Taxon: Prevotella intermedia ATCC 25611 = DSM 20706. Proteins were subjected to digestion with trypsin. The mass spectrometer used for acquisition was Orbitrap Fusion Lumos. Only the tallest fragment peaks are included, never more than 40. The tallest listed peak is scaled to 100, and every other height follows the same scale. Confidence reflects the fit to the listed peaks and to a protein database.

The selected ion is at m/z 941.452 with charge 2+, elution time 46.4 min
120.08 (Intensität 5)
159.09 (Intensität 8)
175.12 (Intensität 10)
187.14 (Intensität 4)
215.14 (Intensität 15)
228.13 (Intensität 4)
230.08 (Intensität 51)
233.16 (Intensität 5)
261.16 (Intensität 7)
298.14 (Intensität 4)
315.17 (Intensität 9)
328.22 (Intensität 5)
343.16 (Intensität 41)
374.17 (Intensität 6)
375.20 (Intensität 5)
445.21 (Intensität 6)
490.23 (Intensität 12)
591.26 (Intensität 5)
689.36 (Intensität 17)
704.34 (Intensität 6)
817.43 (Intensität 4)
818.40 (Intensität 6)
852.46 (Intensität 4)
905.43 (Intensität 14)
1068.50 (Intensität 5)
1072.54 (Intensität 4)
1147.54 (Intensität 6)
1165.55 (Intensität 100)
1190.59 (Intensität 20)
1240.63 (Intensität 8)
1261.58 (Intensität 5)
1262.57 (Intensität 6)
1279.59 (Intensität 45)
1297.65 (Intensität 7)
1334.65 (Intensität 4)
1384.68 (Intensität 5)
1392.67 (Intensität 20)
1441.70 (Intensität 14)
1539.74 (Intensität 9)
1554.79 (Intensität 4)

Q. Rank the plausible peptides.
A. DNLFLNPYSEGTENIR - 99%

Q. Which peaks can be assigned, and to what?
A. 175.12 -> y1; 689.36 -> y6; 818.40 -> y7; 905.43 -> y8; 1068.50 -> y9; 1165.55 -> y10; 1279.59 -> y11; 1392.67 -> y12; 1539.74 -> y13; 230.08 -> b2; 343.16 -> b3; 490.23 -> b4; 1147.54 -> y10-H2O; 1261.58 -> y11-H2O; 1262.57 -> y11-NH3; 315.17 -> a3; 228.13 -> internal NL; 233.16 -> internal LF-CO; 261.16 -> internal LF; 375.20 -> internal NLF; 120.08 -> immonium F
Apparently also in the isolation window: TLIIGSGPAGYTAAIYASR, charge 2, m/z 941.51; its peaks: 215.14 -> b2; 328.22 -> b3; 852.46 -> y8; 1072.54 -> y10; 1240.63 -> y12; 1297.65 -> y13; 1384.68 -> y14; 1441.70 -> y15; 1554.79 -> y16